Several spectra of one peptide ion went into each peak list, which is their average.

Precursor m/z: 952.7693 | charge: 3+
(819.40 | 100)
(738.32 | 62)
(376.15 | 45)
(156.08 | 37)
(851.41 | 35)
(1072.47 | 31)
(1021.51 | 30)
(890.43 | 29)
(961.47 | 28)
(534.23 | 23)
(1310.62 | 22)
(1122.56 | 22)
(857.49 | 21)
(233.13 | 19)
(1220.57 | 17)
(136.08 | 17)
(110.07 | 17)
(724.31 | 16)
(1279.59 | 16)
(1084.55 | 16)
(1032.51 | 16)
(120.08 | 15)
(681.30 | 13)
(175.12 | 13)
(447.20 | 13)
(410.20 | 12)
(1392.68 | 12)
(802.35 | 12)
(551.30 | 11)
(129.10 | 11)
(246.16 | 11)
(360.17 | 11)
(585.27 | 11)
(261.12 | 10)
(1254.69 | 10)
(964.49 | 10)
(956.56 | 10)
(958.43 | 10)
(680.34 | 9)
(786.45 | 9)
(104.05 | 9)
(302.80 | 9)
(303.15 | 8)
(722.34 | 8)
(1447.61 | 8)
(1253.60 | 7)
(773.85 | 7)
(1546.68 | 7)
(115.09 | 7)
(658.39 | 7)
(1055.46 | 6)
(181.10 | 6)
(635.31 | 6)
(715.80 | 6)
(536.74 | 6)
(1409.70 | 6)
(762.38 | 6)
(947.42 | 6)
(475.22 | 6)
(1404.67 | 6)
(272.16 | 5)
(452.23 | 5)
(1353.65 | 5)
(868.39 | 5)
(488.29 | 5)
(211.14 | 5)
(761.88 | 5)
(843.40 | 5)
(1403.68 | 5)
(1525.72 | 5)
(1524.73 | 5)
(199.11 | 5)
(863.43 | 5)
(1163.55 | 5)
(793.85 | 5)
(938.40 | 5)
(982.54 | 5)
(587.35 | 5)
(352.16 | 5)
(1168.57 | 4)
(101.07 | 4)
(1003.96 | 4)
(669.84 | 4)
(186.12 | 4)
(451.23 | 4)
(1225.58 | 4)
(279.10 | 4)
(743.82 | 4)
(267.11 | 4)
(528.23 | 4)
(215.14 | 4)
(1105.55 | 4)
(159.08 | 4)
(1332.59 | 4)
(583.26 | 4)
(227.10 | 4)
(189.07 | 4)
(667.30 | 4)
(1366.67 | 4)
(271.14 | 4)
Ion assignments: Imm-M (104.05), Imm-H (110.07), Imm-F (120.08), Imm-Y (136.08), y1+ (156.08), int TG (159.08), b2+ (186.12), int GM (189.07), int PY-CO (233.13), int PY (261.12), int EH (267.11), int TGL (272.16), int YD (279.10), y2+ (303.15), y3+ (360.17), int PYD (376.15), y4+ (447.20), b4+ (452.23), int PYDV (475.22), b9-NH3++ (528.23), y5+ (534.23), b9++ (536.74), b5+ (551.30), b10++ (585.27), b6+ (680.34), y6+ (681.30), b12-NH3++ (715.80), b12++ (724.31), y7+ (738.32), b13++ (773.85), b14-NH3++ (793.85), b14++ (802.35), b7+ (843.40), y8+ (851.41), b17-NH3++ (938.40), b8+ (958.43), y9+ (964.49), y10+ (1021.51), b9-NH3+ (1055.46), b9+ (1072.47), y11+ (1122.56), y12+ (1253.60), y13+ (1310.62), b11+ (1332.59), y14+ (1409.70), b12+ (1447.61), y15+ (1524.73), y15+ isotope (1525.72), b13+ (1546.68)
Interpretation: GKEHVEYDNPYDVGMTGLIGFSSGFH, probability 99%
Modified residues: none
Protein match: Pyruvate dehydrogenase [ubiquinone] (poxB, P07003)
Location: 236-261
Taxon: Escherichia coli

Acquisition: Biological source: Escherichia coli. Precursors were fragmented using HCD.